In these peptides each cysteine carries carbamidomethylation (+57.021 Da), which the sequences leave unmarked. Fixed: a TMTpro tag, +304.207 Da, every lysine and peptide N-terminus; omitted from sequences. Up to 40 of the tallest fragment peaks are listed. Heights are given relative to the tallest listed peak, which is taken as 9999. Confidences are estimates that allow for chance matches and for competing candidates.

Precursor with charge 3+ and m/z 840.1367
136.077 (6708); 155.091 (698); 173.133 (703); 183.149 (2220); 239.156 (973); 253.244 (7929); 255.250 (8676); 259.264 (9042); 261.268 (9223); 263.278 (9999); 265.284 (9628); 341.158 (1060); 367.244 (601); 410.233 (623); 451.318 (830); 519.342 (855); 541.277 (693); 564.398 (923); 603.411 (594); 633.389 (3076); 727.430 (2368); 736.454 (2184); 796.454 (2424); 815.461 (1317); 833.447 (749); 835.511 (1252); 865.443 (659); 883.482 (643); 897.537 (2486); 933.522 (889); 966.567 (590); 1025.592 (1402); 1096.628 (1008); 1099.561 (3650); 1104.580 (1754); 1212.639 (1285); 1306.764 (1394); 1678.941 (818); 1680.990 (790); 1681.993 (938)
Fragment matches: y3 +KFE 727.43; y5 +GI 897.54; y6 +Q 1025.59; y7 +A 1096.63; y9 +PL 1306.76; b2 +TI 519.34; b3 +N 633.39; b4 +Y 796.45; b5 +S 883.48; b7 +TD 1099.56; b8 +L 1212.64; int(GIK) 603.41; Imm-Y 136.08
Possible identities:
1. TINYSTDLPLAQGIKFE [99%]
PTMs: only the fixed ones
Formula: C103[13C]14H186N22[15N]4O34
Calculated monoisotopic mass: 2517.3976 Da
Share of listed intensity explained: 27%
Observed mass: 2517.388 Da
Peptide ends: one end was not made by the enzyme
Order not shown by the fragments: T1-I2, T6-D7, P9-L10, G13-I14, K15-E17

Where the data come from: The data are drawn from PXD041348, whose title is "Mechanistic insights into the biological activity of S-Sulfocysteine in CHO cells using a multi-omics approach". Source species: Cricetulus griseus. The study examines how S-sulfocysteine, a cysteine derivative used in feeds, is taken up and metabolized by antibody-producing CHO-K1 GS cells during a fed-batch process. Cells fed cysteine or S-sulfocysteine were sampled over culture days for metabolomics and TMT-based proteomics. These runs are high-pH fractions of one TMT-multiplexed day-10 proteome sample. The sample: run type: fraction series; strain: CHO-K1 GS; material: cells; extract: tryptic peptides, high pH reversed-phase fraction; fraction: fraction 3. Protease used: trypsin. Instrument = timsTOF Pro.